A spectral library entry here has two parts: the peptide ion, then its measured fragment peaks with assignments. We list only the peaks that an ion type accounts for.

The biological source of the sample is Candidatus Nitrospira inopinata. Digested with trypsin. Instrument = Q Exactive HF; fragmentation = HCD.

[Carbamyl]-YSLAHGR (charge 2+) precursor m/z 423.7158
{60.0453, 269} <imm(S)>
{86.0972, 7323} <imm(L/I)>
{110.0718, 2136} <imm(H)>
{112.0874, 546} <imm(R-NH3)>
{136.0760, 9999} <imm(Y)>
{173.1288, 1272} <int SL-CO>
{175.1193, 2356} <y1>
{179.0818, 9091} <a1>
{201.1236, 617} <int SL>
{207.0767, 3093} <b1>
{209.1037, 758} <int AH>
{220.6223, 1660} <y4++>
{232.1408, 2264} <y2>
{276.0981, 2031} <b2-H2O>
{277.1643, 2162} <y5++>
{294.1088, 1882} <b2>
{311.6745, 451} <y6-H2O++>
{320.6805, 2203} <y6++>
{352.1730, 762} <y3-NH3>
{369.2000, 4668} <y3>
{389.1825, 575} <b3-H2O>
{415.2036, 406} <prec-NH3++>
{440.2372, 8671} <y4>
{536.2952, 307} <y5-NH3>
{553.3217, 3906} <y5>
{622.3444, 388} <y6-H2O>
{623.3282, 364} <y6-NH3>
{640.3536, 5888} <y6>
How sure: 0.85